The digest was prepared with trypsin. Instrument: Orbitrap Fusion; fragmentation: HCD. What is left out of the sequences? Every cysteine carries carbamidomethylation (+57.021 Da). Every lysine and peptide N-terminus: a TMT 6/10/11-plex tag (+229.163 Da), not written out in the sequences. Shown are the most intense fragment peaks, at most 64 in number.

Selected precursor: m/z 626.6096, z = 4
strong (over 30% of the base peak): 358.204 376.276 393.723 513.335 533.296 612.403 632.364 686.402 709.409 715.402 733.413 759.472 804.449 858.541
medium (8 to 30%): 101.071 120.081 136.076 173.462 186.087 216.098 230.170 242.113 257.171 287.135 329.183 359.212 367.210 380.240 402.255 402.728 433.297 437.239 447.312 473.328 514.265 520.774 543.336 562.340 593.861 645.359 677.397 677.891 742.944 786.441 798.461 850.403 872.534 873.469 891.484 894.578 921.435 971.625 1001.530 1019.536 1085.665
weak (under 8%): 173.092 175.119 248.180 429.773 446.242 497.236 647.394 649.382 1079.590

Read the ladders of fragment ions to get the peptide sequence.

Precursor record: m/z 626.6096 | charge 4+ | neutral mass 2502.409 Da.

y-ion series, C-terminus onward, starting at 19.018 (water plus a proton):
y1 376.276: +357.258 = K(+229.16)
y2 513.335: +137.059 = H
y3 612.403: +99.068 = V
y4 759.472: +147.069 = F
y5 858.541: +99.069 = V
y6 971.625: +113.084 = L/I
y7 1085.665: +114.040 = N
Subtract the last y ion from the whole peptide (MH+): 1417.75 = an unassigned stretch

b-ion ladder, read starting at the N-terminus, from a single proton (1.007):
b2 402.255: +401.248 = perhaps A + T, after taking off the terminal +229.16 (order unknown)
b3 533.296: +131.041 = M
b4 632.364: +99.068 = V
b5 733.413: +101.049 = T
b6 804.449: +71.036 = A
b7 891.484: +87.035 = S
b8 1019.536: +128.052 = Q

Given the precursor mass, the b ion at 1019.536 and the y ion at 1085.665 break bonds that are 399.22 apart: an unassigned stretch

What the steps support is {401.248}MVTASQ{399.22}NLVFVHK; they leave the rest open. Mass does not tell L from I, so L stands for either.

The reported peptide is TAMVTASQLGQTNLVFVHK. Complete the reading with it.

401.248 = [+229.1629]-TA (calculated 401.248)
399.22 = LGQT (calculated 399.212)
Whole peptide: calculated 2502.403 Da, measured 2502.409.

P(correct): 99%
Fragment ions:
y1 +K	376.276
y2 +H	513.335
y2²⁺	257.171
y3 +V	612.403
y4 +F	759.472
y4²⁺	380.240
y5 +V	858.541
y5²⁺	429.773
y6 +L	971.625
y7 +N	1085.665
y7²⁺	543.336
y8²⁺ +T	593.861
y10²⁺ +GQ	686.402
y11²⁺ +L	742.944
b2 +TA	402.255
b3 +M	533.296
b4 +V	632.364
b5 +T	733.413
b6 +A	804.449
b7 +S	891.484
b8 +Q	1019.536
y9-NH3²⁺	649.382
y10-H2O²⁺	677.397
y10-NH3²⁺	677.891
y12-NH3²⁺	798.461
b5-H2O	715.402
b6-H2O	786.441
b7-H2O	873.469
b8-H2O	1001.530
int. TA	173.092
int. GQ	186.087
int. SQ	216.098
int. ASQ	287.135
int. SQL	329.183
imm. Q	101.071
imm. F	120.081
whole tag	230.170